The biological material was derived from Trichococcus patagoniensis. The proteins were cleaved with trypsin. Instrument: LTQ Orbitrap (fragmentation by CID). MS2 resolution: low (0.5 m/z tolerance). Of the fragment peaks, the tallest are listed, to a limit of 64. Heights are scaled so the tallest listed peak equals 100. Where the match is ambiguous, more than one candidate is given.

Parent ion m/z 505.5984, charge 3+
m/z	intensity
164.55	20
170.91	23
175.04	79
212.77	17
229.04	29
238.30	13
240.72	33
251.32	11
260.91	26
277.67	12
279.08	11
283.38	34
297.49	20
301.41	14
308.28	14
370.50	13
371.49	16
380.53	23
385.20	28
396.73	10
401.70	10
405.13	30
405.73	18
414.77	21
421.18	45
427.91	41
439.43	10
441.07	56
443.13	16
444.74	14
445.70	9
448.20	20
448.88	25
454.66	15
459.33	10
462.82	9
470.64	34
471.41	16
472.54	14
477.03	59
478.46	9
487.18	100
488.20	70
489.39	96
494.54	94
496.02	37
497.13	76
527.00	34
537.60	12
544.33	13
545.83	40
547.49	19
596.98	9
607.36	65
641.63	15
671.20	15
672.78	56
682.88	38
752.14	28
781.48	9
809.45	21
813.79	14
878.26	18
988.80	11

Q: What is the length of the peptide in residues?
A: 14 residues.

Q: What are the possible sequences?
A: {"VAAWVPQGVDAVM(ox)R": 0.99}

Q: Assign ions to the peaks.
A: 170.91 b2+, 175.04 y1+, 405.13 b8++, 421.18 y3+, 427.91 b4+, 454.66 b9++, 494.54 y9++, 527.00 b5+, 544.33 y10++, 547.49 b11++, 607.36 y5+, 672.78 y12++, 752.14 b7+, 809.45 b8+